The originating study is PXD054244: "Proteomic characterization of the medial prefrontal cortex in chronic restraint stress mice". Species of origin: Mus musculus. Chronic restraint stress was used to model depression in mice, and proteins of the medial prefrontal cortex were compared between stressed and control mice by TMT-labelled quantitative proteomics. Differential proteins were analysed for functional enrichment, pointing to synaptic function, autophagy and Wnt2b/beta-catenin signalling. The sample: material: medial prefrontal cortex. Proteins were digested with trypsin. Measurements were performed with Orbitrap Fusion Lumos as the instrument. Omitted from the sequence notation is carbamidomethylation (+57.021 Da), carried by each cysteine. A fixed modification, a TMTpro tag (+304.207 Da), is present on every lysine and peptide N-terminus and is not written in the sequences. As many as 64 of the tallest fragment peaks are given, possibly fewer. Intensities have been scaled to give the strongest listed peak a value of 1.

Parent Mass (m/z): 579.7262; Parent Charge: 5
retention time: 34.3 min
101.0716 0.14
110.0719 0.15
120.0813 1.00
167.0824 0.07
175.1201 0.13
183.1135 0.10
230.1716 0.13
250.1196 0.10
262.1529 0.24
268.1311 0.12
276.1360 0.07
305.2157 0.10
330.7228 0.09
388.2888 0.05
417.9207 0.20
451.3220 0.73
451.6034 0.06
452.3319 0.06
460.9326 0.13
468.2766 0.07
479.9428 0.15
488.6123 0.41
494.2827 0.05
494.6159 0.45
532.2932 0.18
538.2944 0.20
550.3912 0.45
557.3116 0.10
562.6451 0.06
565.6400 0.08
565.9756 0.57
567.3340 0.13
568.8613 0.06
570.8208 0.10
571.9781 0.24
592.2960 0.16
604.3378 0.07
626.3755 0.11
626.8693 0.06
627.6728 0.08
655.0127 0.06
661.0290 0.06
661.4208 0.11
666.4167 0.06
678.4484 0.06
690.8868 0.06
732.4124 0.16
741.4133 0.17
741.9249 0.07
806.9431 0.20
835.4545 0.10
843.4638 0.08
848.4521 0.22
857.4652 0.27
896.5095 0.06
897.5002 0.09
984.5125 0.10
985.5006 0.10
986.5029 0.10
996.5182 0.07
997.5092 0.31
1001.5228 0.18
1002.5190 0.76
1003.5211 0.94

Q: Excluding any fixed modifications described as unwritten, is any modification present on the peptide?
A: No reportable modification.

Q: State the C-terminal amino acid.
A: Lysine (K).

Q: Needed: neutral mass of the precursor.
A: 2893.595 Da. Working: subtract the proton mass 1.00728 from the m/z, then multiply by 5.

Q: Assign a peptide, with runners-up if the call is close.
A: YVHKDETMTPSTAFQVK, near certain, 99%

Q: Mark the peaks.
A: 101.07 [immonium Q]; 110.07 [immonium H]; 120.08 [immonium F]; 276.14 [internal-FQ]; 305.22 [intact tag]; 417.92 [b5+++]; 451.32 [y1]; 460.93 [b6+++]; 468.28 [b1]; 494.62 [b7+++]; 538.29 [b8+++]; 550.39 [y2]; 568.86 [b4++]; 571.98 [b9+++]; 604.34 [b10+++]; 626.38 [b5++]; 661.42 [y3-NH3]; 678.45 [y3]; 690.89 [b6++]; 732.41 [b7-H2O++]; 741.41 [b7++]; 806.94 [b8++]; 848.45 [b9-H2O++]; 857.47 [b9++]

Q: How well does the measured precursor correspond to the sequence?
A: The mass error is +4.0 ppm, as the calculated m/z is 579.7239.